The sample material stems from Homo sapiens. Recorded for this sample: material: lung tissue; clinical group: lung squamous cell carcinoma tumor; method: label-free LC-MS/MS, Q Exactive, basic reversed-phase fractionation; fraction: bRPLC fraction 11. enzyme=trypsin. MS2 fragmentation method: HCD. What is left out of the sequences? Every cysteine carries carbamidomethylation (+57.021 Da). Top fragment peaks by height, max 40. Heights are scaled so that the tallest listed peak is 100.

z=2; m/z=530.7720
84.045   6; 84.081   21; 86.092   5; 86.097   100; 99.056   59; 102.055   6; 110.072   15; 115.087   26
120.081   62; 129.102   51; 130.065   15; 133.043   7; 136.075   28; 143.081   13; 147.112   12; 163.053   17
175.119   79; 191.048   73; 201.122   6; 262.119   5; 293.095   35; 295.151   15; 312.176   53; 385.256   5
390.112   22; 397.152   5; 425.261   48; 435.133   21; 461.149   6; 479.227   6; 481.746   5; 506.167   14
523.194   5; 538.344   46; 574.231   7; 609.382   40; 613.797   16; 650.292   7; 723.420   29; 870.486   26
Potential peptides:
1. [+43.0058]-M[+15.9949]FNALIHR (prob. 99%)
Modified residues: carbamylation on the N-terminus and oxidation on M1
Calculated mass: 1059.5284 Da
Error: +1.0 ppm
Backbone bonds with an ion: 7 of 7
Observed mass: 1059.529 Da
Marked peaks: 86.097 -> L/I immonium; 110.072 -> H immonium; 120.081 -> F immonium; 163.053 -> a1; 175.119 -> y1; 191.048 -> b1; 262.119 -> internal FN; 295.151 -> y2-NH3; 312.176 -> y2; 425.261 -> y3; 435.133 -> b3-NH3; 506.167 -> b4-NH3; 523.194 -> b4; 538.344 -> y4; 609.382 -> y5; 723.420 -> y6; 870.486 -> y7